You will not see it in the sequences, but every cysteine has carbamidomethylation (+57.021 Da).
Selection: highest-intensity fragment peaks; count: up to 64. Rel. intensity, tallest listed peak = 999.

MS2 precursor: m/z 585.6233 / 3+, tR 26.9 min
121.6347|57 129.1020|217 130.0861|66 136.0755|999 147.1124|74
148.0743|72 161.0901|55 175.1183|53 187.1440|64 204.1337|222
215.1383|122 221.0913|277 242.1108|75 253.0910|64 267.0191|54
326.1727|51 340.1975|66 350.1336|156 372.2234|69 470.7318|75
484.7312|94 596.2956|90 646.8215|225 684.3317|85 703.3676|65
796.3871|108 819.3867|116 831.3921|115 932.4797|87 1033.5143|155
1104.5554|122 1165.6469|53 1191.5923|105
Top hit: YGEITSATLSRDQEGK
Confidence in the match: 99%
Modified residues: none; Calculated mass: 1753.8483 Da; Explained intensity: 76%; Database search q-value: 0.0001; Source protein: Polyadenylate-binding protein (ASPBRDRAFT_119992, A0A1L9UU64); Location: 256-271; Organism: Aspergillus brasiliensis; Observed mass: 1753.848 Da
Peaks accounted for: y_1-H2O 129.1020; y_1-NH3 130.0861; Imm-Y 136.0755; y_1 147.1124; IT-CO internal 187.1440; y_2 204.1337; IT internal 215.1383; b_2 221.0913; b_3 350.1336; y_11++ 596.2956; y_12++ 646.8215; y_13++ 703.3676; y_15++ 796.3871; y_7 819.3867; y_8 932.4797; y_9 1033.5143; y_10 1104.5554; y_11 1191.5923

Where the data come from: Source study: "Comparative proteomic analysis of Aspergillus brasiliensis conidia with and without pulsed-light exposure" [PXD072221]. Origin (species): Aspergillus brasiliensis CBS 101740. Protein digestion was performed with trypsin. The measurements were made on Q Exactive HF.